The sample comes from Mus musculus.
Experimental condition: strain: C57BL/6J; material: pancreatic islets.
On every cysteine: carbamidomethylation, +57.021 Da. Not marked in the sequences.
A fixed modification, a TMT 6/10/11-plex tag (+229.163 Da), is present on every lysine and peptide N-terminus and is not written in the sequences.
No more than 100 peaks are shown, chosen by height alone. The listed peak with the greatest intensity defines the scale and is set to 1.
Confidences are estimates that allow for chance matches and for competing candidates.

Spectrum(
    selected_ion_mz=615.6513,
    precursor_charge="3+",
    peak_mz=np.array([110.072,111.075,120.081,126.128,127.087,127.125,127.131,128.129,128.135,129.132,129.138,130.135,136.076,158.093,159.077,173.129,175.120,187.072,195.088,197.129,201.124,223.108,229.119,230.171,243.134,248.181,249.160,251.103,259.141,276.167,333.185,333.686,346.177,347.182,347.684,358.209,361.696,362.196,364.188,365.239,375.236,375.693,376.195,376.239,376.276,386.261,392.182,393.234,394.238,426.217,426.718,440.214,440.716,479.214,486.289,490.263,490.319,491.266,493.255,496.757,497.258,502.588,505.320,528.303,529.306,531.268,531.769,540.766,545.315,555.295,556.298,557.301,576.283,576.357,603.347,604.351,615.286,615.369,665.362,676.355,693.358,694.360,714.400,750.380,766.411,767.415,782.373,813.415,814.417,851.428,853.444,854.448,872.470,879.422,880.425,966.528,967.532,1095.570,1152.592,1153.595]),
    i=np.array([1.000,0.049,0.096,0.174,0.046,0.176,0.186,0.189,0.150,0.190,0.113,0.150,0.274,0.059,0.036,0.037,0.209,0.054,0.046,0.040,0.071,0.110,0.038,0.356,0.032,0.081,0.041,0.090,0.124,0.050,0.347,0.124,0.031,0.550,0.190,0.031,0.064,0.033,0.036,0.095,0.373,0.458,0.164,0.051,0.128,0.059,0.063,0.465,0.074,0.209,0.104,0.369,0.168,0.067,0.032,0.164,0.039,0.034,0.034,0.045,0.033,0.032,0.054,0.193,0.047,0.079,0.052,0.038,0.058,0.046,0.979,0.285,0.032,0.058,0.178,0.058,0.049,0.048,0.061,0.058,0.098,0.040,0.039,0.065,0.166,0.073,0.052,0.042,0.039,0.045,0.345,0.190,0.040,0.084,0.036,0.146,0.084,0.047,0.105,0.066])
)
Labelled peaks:
* 175.120 = y(1) +R
* 276.167 = y(2) +T
* 375.236 = y(3) +V
* 490.263 = y(4) +N(deam)
* 603.347 = y(5) +L
* 766.411 = y(6) +Y
* 853.444 = y(7) +S
* 966.528 = y(8) +L
* 1095.570 = y(9) +E
* 1152.592 = y(10) +G
* 393.234 = b(1) +Y
* 556.298 = b(2) +Y
* 693.358 = b(3) +H
* 347.182 = b(3)++
* 750.380 = b(4) +G
* 375.693 = b(4)++
* 879.422 = b(5) +E
* 440.214 = b(5)++
* 496.757 = b(6)++ +L
* 158.093 = y(1)-NH3
* 259.141 = y(2)-NH3
* 358.209 = y(3)-NH3
* 531.268 = b(7)-H2O++
* 365.239 = a(1)
* 528.303 = a(2)
* 665.362 = a(3)
* 851.428 = a(5)
* 159.077 = internal GE-CO
* 173.129 = internal LS-CO
* 187.072 = internal GE
* 195.088 = internal HG
* 201.124 = internal LS
* 223.108 = internal SY-CO
* 229.119 = internal LN(deam)
* 243.134 = internal EL
* 251.103 = internal SY
* 346.177 = internal LSY-H2O
* 364.188 = internal LSY
* 392.182 = internal YLN(deam)
* 479.214 = internal SYLN(deam)
* 110.072 = immonium H
* 136.076 = immonium Y
* 230.171 = whole tag
* 126.128 = reporter ion
* 127.125 = reporter ion
* 127.131 = reporter ion
* 128.129 = reporter ion
* 128.135 = reporter ion
* 129.132 = reporter ion
* 129.138 = reporter ion
* 130.135 = reporter ion
* 111.075 = immonium H iso1
* 347.684 = b(3)++ iso1
* 376.195 = b(4)++ iso1
* 376.239 = y(3) iso1
* 394.238 = b(1) iso1
* 440.716 = b(5)++ iso1
* 491.266 = y(4) iso1
* 497.258 = b(6)++ iso1
* 529.306 = a(2) iso1
* 531.769 = b(7)-H2O++ iso1
* 557.301 = b(2) iso1
* 604.351 = y(5) iso1
* 694.360 = b(3) iso1
* 767.415 = y(6) iso1
* 854.448 = y(7) iso1
* 880.425 = b(5) iso1
* 967.532 = y(8) iso1
* 1153.595 = y(10) iso1
Rank 1: YYHGELSYLN(deam)VTR (confidence 0.99)
Mods: deamidation on N10
Mass error: +0.7 ppm
Share of listed intensity explained: 84%
Bond coverage: 12 of 12
Observed mass: 1843.932 Da
Residues whose order the peaks leave open: none